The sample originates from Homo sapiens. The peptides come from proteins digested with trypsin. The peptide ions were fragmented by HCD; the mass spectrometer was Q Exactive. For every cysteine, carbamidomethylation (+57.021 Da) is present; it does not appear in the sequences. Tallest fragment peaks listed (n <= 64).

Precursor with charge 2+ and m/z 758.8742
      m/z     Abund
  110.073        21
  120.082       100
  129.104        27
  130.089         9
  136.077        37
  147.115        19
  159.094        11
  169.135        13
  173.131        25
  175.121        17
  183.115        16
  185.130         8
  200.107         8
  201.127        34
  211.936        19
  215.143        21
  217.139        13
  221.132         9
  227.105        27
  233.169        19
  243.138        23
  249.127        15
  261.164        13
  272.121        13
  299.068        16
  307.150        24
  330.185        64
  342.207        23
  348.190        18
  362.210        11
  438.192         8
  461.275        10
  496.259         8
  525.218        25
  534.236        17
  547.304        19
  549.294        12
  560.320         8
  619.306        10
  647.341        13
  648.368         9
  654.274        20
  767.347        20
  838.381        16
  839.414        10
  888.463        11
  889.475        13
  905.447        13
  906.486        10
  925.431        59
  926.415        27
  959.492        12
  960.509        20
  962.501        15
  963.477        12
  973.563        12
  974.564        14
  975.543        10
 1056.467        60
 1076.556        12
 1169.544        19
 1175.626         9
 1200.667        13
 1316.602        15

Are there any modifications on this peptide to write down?
No modification to report.

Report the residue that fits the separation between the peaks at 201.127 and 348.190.
Between the peaks lies a gap of 147.063, matching phenylalanine (F), for which the residue mass is 147.068.

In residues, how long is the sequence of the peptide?
Length: 13 residues.

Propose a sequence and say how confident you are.
VTFLMSALESMCK [99%]

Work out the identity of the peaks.
147.115 = y(1); 307.150 = y(2); 438.192 = y(3); 525.218 = y(4); 654.274 = y(5); 767.347 = y(6); 838.381 = y(7); 925.431 = y(8); 1056.467 = y(9); 1169.544 = y(10); 1316.602 = y(11); 201.127 = b(2); 348.190 = b(3); 461.275 = b(4); 129.104 = y(1)-H2O; 130.089 = y(1)-NH3; 183.115 = b(2)-H2O; 330.185 = b(3)-H2O; 173.131 = a(2); 362.210 = internal TFL; 120.082 = imm F

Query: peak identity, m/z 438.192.
The peak at m/z 438.192 is assigned to y(3), which represents the last 3 residues (MCK), charge 1+.

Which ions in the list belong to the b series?
b2, b3 and b4.

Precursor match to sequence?
By calculation the m/z is 758.8640, which means an error of +13.4 ppm.

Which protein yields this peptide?
General transcription factor II-I (GTF2I, P78347), residues 23 to 35.